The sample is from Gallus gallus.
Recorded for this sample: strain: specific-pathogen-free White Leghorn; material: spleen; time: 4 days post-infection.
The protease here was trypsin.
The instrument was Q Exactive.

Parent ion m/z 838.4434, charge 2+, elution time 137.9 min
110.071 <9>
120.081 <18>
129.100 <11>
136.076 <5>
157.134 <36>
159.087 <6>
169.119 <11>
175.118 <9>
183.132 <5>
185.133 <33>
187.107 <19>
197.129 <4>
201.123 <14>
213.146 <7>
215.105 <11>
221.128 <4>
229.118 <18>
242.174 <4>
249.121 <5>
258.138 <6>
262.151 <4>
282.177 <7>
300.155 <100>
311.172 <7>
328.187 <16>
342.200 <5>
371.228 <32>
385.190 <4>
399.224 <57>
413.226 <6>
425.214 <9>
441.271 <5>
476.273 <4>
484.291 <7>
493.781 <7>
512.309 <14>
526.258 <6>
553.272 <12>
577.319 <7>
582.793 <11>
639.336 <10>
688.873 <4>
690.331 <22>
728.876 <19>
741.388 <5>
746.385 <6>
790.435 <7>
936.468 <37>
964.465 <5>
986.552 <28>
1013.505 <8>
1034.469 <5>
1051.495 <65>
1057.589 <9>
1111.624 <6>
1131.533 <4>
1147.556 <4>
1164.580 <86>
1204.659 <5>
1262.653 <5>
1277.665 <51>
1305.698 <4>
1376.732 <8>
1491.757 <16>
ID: AIDVIIDVFHQYSR (0.99)
Modified residues: none | Calculated mass: 1674.8730 Da | Precursor mass error: -0.4 ppm | Intensity explained: 73% | Backbone bonds with an ion: 11 of 13 | Observed mass: 1674.872 Da
Peak annotations: b3 300.155, y9 1164.580, y8 1051.495, b4 399.224, y10 1277.665, y7 936.468, a2 157.134, a4 371.228, b9 986.552, y5 690.331, internal-DV-CO 187.107, F immonium 120.081, y12 1491.757, internal-IDV 328.187, b5 512.309, y4 553.272, internal-DV 215.105, y9++ 582.793, y10++ 639.336, y3 425.214, y1 175.118, H immonium 110.071, y11 1376.732, y12++ 746.385, internal-IDVI 441.271, internal-IID 342.200, y8-NH3 1034.469, Y immonium 136.076, y11++ 688.873, y9-NH3 1147.556, y2 262.151
Likely interfering peptide: VETGVLKPGMVVTFAPVNVTTEVK/3 at m/z 839.13, with b2 229.118, y4 476.273, y5 577.319, y7 790.435, y10 1057.589, b11 1111.624, y11 1204.659, y12 1305.698